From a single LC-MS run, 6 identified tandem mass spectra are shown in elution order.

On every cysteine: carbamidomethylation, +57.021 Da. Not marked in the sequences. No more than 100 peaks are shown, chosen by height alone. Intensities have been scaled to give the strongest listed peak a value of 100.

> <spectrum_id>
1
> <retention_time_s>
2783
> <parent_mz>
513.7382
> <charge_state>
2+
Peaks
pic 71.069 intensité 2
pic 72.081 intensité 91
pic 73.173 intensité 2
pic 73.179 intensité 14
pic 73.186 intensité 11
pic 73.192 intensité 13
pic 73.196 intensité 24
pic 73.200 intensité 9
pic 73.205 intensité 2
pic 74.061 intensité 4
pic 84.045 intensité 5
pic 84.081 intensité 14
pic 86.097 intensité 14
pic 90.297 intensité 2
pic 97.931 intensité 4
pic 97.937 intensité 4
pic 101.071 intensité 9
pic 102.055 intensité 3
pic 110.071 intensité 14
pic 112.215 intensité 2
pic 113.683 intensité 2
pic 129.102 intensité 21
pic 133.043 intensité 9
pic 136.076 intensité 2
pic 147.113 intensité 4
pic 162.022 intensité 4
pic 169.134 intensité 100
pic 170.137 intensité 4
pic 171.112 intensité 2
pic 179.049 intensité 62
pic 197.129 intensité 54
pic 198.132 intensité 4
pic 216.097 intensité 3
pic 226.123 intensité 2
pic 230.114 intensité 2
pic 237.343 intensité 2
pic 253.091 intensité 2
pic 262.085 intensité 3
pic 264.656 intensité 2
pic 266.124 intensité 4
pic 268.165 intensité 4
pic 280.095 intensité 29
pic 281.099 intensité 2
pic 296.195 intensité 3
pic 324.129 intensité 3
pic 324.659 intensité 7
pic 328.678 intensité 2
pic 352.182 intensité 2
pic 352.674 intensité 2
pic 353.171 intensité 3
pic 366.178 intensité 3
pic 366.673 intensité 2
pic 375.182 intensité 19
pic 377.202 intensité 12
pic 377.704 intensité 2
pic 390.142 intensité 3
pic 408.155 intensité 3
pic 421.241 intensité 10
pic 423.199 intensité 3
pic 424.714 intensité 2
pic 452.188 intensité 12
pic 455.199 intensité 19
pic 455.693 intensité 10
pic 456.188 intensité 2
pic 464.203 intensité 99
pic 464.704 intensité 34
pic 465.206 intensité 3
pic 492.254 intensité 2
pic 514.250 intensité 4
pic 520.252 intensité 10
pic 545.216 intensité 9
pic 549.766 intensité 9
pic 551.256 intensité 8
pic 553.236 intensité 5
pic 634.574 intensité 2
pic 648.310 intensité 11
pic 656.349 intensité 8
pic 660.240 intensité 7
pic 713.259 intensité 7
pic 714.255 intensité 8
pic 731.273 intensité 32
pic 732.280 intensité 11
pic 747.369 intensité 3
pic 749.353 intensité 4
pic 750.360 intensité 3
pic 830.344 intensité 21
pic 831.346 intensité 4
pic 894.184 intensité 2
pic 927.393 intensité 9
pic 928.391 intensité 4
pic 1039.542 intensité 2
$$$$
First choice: VPVADHQTC (secure)
Matched intensity: 72%; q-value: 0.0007; Residues whose order the peaks leave open: none
What each peak is:
72.08,immonium V
74.06,immonium T
84.05,immonium Q-NH3
101.07,immonium Q
110.07,immonium H
133.04,immonium C(cam)
169.13,a2
170.14,a2 13C
171.11,int VA
179.05,y1
197.13,b2
198.13,b2 13C
230.11,int QT
253.09,int DH
262.09,y2-H2O
266.12,int HQ
268.17,int PVA
280.10,y2
281.10,y2 13C
296.20,b3
324.13,int ADH
390.14,y3-H2O
408.16,y3
423.20,int VADH
424.71,b8++
452.19,int ADHQ
455.20,y8-H2O++
455.69,y8-NH3++
464.20,y8++
464.70,y8++ 13C
465.21,y8++ 13C2
520.25,int PVADH
545.22,y4
648.31,int PVADHQ
660.24,y5
713.26,y6-H2O
714.26,y6-NH3
731.27,y6
732.28,y6 13C
747.37,b7
830.34,y7
831.35,y7 13C
927.39,y8
928.39,y8 13C

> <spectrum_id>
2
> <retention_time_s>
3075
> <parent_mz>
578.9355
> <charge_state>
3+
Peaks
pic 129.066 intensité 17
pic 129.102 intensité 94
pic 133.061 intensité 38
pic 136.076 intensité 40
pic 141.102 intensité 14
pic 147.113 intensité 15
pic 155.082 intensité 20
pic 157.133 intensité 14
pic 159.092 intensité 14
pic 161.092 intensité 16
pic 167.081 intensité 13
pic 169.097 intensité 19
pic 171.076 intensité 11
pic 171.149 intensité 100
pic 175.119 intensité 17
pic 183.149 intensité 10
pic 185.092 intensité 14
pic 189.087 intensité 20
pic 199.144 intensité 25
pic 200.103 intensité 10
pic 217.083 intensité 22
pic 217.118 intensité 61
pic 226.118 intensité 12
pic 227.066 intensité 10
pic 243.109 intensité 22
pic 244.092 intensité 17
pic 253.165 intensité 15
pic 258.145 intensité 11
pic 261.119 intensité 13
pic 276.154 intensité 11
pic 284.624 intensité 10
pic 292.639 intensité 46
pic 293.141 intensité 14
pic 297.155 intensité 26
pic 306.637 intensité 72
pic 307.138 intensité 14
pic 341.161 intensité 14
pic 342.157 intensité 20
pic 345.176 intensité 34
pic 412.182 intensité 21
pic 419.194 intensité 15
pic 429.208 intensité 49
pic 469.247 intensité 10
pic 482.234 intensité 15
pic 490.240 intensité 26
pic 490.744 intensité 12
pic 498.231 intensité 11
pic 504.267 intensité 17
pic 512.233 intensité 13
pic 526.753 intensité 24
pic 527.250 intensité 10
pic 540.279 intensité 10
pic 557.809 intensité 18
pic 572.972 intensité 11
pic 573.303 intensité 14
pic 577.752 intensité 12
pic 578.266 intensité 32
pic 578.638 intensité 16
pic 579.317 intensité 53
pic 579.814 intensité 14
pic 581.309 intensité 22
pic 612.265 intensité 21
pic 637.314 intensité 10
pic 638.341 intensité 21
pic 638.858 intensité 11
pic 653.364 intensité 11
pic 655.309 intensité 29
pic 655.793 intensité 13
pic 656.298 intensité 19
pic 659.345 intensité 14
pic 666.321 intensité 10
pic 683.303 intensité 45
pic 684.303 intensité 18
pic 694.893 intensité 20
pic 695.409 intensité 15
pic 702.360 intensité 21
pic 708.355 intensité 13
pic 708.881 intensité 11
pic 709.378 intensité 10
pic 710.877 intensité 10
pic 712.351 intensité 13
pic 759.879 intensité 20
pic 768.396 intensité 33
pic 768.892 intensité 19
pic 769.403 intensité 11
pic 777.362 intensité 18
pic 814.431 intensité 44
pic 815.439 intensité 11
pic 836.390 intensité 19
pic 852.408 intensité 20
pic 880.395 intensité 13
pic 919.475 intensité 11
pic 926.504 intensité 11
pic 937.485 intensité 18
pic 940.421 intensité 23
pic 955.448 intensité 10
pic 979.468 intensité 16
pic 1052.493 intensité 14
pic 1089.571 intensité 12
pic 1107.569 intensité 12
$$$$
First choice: RCGTHAPGWMVGAHPT (secure)
Matched intensity: 22%; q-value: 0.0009; Residues whose order the peaks leave open: R1-H5, A13-H14, P15-T16
What each peak is:
159.09,immonium W
217.12,y2
306.64,b5++
307.14,b5++ 13C
342.16,b6++
419.19,b8++
482.23,y5
512.23,b9++
526.75,y10++
527.25,y10++ 13C
581.31,y6
612.27,b5
655.31,a6
655.79,b12++
656.30,b12++ 13C
683.30,b6
684.30,b6 13C
712.35,y7
955.45,y9
1052.49,y10

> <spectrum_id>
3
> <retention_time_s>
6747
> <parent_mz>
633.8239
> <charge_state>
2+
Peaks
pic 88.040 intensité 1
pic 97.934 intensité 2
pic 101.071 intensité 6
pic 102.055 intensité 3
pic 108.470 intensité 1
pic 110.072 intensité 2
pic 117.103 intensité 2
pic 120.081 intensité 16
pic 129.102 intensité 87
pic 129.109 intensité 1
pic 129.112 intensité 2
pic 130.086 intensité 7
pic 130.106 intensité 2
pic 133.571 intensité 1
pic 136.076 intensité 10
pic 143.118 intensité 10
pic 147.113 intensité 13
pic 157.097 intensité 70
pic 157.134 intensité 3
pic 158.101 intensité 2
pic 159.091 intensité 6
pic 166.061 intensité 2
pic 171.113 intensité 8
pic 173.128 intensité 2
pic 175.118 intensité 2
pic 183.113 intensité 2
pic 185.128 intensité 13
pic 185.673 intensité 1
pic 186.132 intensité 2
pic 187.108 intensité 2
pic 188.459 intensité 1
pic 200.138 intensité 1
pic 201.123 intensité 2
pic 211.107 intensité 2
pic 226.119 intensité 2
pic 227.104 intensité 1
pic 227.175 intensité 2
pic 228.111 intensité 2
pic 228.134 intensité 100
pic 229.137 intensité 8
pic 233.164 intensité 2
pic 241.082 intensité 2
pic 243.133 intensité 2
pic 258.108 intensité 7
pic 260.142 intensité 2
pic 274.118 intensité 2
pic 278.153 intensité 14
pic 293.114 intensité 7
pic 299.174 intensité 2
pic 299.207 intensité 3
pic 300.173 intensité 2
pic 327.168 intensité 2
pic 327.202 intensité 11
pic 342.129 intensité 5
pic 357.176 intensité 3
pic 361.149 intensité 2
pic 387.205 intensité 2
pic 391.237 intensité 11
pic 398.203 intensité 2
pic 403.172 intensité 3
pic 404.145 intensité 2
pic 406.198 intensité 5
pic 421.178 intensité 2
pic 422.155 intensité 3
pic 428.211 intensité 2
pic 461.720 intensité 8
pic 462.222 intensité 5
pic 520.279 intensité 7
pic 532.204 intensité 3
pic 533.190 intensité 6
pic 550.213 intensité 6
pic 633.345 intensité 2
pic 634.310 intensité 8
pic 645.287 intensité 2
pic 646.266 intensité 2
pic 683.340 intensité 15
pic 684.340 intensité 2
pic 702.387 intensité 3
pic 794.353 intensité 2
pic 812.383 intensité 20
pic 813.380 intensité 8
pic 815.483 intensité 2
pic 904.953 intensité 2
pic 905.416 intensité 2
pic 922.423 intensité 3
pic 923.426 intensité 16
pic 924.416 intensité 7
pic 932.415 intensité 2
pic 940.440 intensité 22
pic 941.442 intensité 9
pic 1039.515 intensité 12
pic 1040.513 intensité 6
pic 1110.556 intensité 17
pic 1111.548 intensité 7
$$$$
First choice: [+43.0058]-IAVQEYEIMK (probable)
Matched intensity: 79%; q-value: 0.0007; Residues whose order the peaks leave open: none
What each peak is:
101.07,immonium Q
102.06,immonium E
129.10,a1
130.09,y1-NH3
136.08,immonium Y
143.12,int AV-CO
147.11,y1
157.10,b1
158.10,b1 13C
171.11,int AV
200.14,a2
228.13,b2
229.14,b2 13C
243.13,int EI
258.11,int QE
260.14,y2-H2O
278.15,y2
293.11,int EY
299.17,int AVQ
299.21,a3
327.20,b3
357.18,int VQE
391.24,y3
404.15,int EYE-H2O
406.20,int YEI
422.16,int EYE
428.21,int AVQE
461.72,y7-H2O++
462.22,y7-H2O++ 13C
520.28,y4
550.21,int QEYE
683.34,y5
684.34,y5 13C
812.38,y6
813.38,y6 13C
922.42,y7-H2O
923.43,y7-NH3
940.44,y7
941.44,y7 13C
1039.52,y8
1040.51,y8 13C
1110.56,y9

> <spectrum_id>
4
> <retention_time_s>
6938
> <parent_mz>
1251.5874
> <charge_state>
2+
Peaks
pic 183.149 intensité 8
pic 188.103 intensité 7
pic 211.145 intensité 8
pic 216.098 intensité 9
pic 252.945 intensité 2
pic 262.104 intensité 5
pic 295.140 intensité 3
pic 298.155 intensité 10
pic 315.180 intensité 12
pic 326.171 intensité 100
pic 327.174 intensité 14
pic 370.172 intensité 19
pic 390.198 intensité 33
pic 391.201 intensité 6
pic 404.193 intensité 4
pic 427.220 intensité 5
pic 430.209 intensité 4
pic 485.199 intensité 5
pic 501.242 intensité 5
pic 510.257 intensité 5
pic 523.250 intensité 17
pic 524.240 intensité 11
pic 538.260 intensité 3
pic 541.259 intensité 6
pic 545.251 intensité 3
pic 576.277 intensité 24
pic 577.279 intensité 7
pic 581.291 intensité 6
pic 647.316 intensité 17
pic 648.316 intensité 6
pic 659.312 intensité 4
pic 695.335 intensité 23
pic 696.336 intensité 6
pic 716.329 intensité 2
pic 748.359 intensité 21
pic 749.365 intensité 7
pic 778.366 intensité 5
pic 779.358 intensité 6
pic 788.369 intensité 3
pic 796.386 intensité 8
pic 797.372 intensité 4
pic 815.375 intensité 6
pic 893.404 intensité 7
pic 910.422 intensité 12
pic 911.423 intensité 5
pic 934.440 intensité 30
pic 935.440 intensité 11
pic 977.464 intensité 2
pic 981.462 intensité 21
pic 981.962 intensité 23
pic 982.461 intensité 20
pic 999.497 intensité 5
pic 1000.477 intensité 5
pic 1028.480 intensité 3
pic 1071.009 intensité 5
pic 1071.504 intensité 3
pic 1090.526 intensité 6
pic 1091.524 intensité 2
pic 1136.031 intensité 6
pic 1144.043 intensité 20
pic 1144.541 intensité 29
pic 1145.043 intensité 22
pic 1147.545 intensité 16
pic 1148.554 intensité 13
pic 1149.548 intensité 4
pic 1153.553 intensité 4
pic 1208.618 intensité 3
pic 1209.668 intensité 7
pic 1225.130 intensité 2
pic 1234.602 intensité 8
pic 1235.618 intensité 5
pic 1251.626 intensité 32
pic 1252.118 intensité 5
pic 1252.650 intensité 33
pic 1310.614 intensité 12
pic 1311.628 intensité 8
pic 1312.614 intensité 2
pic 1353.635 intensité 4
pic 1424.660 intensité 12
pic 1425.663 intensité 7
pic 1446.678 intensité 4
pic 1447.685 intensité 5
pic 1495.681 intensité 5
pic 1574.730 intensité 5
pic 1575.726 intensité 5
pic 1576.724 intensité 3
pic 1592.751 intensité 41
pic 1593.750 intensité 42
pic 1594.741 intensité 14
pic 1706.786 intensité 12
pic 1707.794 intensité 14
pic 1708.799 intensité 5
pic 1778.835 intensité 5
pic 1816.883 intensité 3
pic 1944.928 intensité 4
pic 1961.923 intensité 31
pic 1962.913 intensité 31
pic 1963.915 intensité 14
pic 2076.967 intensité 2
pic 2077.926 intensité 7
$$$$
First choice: NTPLDPSANPANYGGVWTAWKDQ (secure)
Matched intensity: 79%; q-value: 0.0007; Residues whose order the peaks leave open: N1-T2, P3-D5, P6-A8, G15-V16, D22-Q23
What each peak is:
183.15,int PL-CO
188.10,a2
211.15,int PL
216.10,b2
262.10,y2
295.14,b3-H2O
315.18,int WK
326.17,int PLD
327.17,int PLD 13C
370.17,int PSAN
390.20,y3
391.20,y3 13C
427.22,int TPLD
430.21,int WKD
501.24,int AWKD
510.26,int PLDPS
523.25,b5-H2O
524.24,b5-NH3
538.26,int PSANPA
541.26,b5
545.25,int WTAW
576.28,y4
577.28,y4 13C
581.29,int PLDPSA
647.32,y5
648.32,y5 13C
748.36,y6
749.37,y6 13C
778.37,b8-H2O
779.36,b8-NH3
788.37,y14-NH3++
796.39,b8
893.40,b9-NH3
910.42,b9
911.42,b9 13C
934.44,y7
935.44,y7 13C
981.46,y18++
981.96,y18++ 13C
982.46,y18++ 13C2
1090.53,y9
1091.52,y9 13C
1144.04,y21++
1144.54,y21++ 13C
1145.04,y21++ 13C2
1147.55,y10
1148.55,y10 13C
1149.55,y10 13C2
1310.61,y11
1311.63,y11 13C
1424.66,y12
1425.66,y12 13C
1495.68,y13
1574.73,y14-H2O
1575.73,y14-H2O 13C
1576.72,y14-H2O 13C2
1592.75,y14
1593.75,y14 13C
1594.74,y14 13C2
1706.79,y15
1707.79,y15 13C
1708.80,y15 13C2
1961.92,y18
1962.91,y18 13C
1963.92,y18 13C2

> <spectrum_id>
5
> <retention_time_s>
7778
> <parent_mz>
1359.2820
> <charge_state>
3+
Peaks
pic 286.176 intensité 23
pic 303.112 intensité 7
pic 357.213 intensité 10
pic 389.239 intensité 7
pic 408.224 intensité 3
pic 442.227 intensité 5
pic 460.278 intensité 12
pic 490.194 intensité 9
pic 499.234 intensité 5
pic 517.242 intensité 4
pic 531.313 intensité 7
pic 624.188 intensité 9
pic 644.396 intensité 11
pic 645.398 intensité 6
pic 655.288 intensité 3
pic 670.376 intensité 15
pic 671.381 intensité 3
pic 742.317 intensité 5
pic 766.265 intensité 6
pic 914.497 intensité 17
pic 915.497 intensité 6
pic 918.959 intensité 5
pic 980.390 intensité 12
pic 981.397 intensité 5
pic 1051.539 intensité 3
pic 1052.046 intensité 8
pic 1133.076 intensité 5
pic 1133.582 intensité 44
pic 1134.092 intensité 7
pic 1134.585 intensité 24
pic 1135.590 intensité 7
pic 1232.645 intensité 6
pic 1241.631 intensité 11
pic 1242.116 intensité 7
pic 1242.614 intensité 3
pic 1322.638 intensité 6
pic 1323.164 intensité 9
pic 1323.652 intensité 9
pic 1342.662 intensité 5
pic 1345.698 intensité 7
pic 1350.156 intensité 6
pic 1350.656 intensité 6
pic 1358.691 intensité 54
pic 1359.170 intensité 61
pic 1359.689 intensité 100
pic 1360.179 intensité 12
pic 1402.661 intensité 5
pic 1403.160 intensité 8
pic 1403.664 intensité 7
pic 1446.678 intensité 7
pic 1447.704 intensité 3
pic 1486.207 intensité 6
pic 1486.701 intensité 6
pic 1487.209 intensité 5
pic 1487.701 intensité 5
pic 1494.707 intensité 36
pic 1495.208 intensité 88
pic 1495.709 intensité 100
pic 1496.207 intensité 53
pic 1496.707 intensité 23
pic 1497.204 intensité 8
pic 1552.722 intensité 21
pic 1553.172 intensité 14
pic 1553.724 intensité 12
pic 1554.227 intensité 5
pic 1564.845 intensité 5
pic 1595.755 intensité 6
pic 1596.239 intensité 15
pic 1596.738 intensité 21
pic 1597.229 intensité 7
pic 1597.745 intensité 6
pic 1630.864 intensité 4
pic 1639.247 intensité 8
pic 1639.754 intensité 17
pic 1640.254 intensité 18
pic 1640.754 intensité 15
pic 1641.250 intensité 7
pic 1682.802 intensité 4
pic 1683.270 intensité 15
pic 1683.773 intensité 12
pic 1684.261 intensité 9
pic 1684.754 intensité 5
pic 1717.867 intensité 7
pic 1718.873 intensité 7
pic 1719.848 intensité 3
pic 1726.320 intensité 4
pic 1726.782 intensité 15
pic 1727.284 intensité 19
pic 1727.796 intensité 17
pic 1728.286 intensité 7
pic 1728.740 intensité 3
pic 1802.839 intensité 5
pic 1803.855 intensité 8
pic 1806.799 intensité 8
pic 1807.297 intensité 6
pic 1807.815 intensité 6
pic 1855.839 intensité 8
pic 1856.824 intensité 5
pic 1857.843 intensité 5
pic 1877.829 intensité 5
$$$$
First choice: TLAACSSSSDPSCYTDYGPFMPGFELVPYNDLAALEK via the M+2 peak (probable)
Matched intensity: 20%; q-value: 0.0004; Residues whose order the peaks leave open: T1-A3, S6-D10, P11-L26, P28-D31, L35-K37
What each peak is:
286.18,b3
303.11,int AAC
357.21,b4
389.24,y3
460.28,y4
490.19,int PYND
499.23,b5-H2O
517.24,b5
531.31,y5
644.40,y6
645.40,y6 13C
980.39,b10
981.40,b10 13C
1133.58,y10
1134.59,y10 13C
1135.59,y10 13C2
1232.65,y11
1446.68,y25-H2O++
1726.78,y31-H2O++
1727.28,y31-H2O++ 13C
1727.80,y31-H2O++ 13C2
1728.29,y31-H2O++ 13C3

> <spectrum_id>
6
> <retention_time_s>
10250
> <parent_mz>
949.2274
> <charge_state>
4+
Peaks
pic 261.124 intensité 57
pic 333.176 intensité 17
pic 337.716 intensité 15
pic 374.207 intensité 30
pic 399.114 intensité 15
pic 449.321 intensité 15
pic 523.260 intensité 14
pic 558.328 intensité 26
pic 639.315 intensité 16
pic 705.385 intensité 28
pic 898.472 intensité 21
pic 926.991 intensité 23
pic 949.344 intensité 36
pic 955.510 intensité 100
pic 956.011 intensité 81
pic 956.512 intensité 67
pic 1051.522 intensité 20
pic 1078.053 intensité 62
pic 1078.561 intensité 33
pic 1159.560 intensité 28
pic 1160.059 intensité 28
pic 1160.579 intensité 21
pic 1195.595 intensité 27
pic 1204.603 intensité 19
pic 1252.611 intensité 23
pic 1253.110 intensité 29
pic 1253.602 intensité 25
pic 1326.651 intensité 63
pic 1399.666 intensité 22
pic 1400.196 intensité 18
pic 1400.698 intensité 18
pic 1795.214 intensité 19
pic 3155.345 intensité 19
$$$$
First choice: MLPYLYTLFFDAYNMGSTVARPLFFEFPKDAK via the M+1 peak (probable)
Matched intensity: 66%; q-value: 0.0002; Residues whose order the peaks leave open: M1-L8, D11-A12, N14-M15, S17-E26, P28-K29, D30-K32
What each peak is:
261.12,int PY
333.18,y3
374.21,int LPY
558.33,y5
705.39,y6
926.99,y16++
955.51,y17++
956.01,y17++ 13C
956.51,y17++ 13C2
1078.05,y19++
1078.56,y19++ 13C
1159.56,y20++
1160.06,y20++ 13C
1252.61,y22++
1253.11,y22++ 13C
1253.60,y22++ 13C2
1399.67,y24++

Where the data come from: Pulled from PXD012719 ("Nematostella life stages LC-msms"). The sample comes from Nematostella vectensis. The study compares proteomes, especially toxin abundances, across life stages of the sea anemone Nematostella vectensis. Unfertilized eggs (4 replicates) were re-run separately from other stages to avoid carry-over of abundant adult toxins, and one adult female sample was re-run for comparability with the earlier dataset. The proteins were cleaved with trypsin. Acquired on Q Exactive with HCD.